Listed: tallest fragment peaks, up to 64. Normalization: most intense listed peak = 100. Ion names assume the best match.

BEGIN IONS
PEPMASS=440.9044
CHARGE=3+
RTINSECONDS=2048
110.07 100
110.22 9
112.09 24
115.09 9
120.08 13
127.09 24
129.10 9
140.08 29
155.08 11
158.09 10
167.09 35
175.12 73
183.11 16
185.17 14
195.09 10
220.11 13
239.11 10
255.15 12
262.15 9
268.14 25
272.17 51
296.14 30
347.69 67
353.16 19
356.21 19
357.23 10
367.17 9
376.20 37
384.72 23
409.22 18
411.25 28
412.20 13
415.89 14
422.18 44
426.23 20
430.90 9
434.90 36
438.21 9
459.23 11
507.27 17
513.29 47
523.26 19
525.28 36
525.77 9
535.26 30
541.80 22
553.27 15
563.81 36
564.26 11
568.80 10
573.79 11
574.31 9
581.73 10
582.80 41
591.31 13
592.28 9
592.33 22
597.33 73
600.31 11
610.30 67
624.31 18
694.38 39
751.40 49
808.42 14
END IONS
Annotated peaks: y1 175.12; y2 272.17; y5++ 356.21; y6++ 384.72; y9++ 513.29; y10++ 563.81; b2 296.14; b3 353.16; b5 553.27; b6 610.30; b10++ 573.79; y1-NH3 158.09; y2-NH3 255.15; y3-NH3 411.25; y4-NH3 597.33; y5-NH3 694.38; y5-NH3++ 347.69; y6-NH3 751.40; y6-NH3++ 376.20; b4-H2O 422.18; b5-H2O 535.26; b6-H2O 592.28; b8-H2O++ 438.21; a1 167.09; a2 268.14; a5 525.28; parent-H2O+++ 434.90; internal GP-CO 127.09; internal GP 155.08; immonium H 110.07; immonium R-NH3 112.09
Top hit: H(cam)TGSIGPWRPR - 60% or (cam)-HTGSIGPWRPR - 15%

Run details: Species: Methanococcus maripaludis. Sample conditions: strain: JJ (DSM 2067); genome: CP026606; material: cells; medium: McSe medium. The digesting enzyme was trypsin. Instrument and fragmentation method: Q Exactive, HCD.